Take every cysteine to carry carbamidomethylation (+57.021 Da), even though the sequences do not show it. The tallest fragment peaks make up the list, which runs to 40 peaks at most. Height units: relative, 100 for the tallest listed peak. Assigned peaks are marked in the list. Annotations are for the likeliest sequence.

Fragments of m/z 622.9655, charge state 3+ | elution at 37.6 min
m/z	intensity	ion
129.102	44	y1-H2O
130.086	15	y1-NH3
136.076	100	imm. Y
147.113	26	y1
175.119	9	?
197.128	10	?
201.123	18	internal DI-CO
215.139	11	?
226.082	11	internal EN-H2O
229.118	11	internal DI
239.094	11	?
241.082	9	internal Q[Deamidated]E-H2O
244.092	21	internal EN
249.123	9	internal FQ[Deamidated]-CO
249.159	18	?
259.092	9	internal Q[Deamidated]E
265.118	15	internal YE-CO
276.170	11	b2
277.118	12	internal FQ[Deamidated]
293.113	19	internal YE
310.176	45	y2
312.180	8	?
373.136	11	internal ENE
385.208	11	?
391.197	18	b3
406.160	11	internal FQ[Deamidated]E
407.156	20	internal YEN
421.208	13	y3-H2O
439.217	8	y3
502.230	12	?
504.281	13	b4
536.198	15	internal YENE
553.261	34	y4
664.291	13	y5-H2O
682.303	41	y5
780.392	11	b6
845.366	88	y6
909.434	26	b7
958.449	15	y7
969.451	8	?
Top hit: FKDIFQ[Deamidated]EIYENEYK
Reliability: 0.98
Not ruled out: none found
PTMs: deamidation on Q6; Theoretical neutral mass: 1865.8723 Da; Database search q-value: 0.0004

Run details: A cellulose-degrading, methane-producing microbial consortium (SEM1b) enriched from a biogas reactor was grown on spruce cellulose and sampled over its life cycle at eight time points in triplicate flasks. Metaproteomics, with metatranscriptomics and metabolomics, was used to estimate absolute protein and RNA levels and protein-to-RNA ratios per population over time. Sample conditions: organism: SEM1b microbial consortium (Ruminiclostridium thermocellum, Coprothermobacter proteolyticus, Methanothermobacter thermautotrophicus and others); material: cells from culture; medium: spruce cellulose medium; time: 13 h. Digestion enzyme: trypsin. MS/MS on Q Exactive, fragmentation by HCD.